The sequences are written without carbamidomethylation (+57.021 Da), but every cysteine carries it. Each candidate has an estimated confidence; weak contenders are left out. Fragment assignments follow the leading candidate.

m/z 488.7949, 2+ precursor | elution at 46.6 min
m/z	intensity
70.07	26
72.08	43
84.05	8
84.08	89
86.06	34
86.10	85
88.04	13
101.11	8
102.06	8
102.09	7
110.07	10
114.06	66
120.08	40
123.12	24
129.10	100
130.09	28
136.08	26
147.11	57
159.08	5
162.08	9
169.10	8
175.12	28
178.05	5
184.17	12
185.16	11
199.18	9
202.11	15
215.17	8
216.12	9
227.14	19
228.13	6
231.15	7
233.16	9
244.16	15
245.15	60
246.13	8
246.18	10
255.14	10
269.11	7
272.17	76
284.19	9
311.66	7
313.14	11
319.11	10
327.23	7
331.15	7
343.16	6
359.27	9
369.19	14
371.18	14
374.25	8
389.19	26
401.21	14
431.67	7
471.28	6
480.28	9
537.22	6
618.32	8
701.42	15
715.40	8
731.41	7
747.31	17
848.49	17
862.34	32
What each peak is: y1 = 147.11, y2 = 246.18, y3 = 359.27, y6 = 701.42, y7 = 848.49, b5 = 618.32, b6 = 731.41, y1-H2O = 129.10, y1-NH3 = 130.09, a1 = 101.11, p-NH3²⁺ = 480.28, internal NLD = 343.16, immonium V = 72.08, immonium K-NH3 = 84.08, immonium L/I = 86.10, immonium D = 88.04, immonium F = 120.08
Likeliest peptide: KFNLDLVK
Probability: 0.99
Mods: none
Theoretical neutral mass: 975.5753 Da
Explained intensity: 42%
Bonds covered: 5 of 7
Measured neutral mass: 975.575 Da

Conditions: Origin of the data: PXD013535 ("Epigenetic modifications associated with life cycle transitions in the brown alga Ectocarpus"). The sample analysed here came from Ectocarpus siliculosus. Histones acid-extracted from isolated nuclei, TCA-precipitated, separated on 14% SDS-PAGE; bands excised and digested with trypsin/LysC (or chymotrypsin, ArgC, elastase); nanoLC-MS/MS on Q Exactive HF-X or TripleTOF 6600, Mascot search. The sample: strain: Ec32; material: histones from isolated nuclei; extract: acid-extracted histones, SDS-PAGE gel band, protease digest. Peptides were produced with trypsin as the protease. Precursors were fragmented using HCD; instrument: Q Exactive HF-X.